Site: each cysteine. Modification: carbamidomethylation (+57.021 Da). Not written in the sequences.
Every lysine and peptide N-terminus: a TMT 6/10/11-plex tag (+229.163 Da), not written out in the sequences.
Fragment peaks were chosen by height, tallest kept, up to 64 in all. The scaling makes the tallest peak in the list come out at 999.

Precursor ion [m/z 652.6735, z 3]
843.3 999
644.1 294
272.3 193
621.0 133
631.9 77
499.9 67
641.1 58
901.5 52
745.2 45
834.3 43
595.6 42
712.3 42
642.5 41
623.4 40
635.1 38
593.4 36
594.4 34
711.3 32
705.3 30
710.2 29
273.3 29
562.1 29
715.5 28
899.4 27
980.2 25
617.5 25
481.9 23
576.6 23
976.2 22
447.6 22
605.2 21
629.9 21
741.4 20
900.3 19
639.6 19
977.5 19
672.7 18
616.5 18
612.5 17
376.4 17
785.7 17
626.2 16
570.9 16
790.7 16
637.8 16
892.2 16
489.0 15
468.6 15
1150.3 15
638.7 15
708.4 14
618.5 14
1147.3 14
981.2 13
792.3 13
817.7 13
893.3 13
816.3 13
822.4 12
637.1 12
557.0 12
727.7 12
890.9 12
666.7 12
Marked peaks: 272.3 y(2) +PR, 843.3 b(13)²⁺, 481.9 b(7)-H2O²⁺
Match: SDYINASPIIEHDPR [0.80] / something unlisted [0.20]
Neutral mass: 1954.999 Da

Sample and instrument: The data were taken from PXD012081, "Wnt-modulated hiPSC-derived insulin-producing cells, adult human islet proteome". Sampled organism(s): Homo sapiens. Protein digestion was performed with trypsin. Mass spectrometer Orbitrap Fusion, fragmentation CID. Fragment m/z values are accurate only to about 0.5.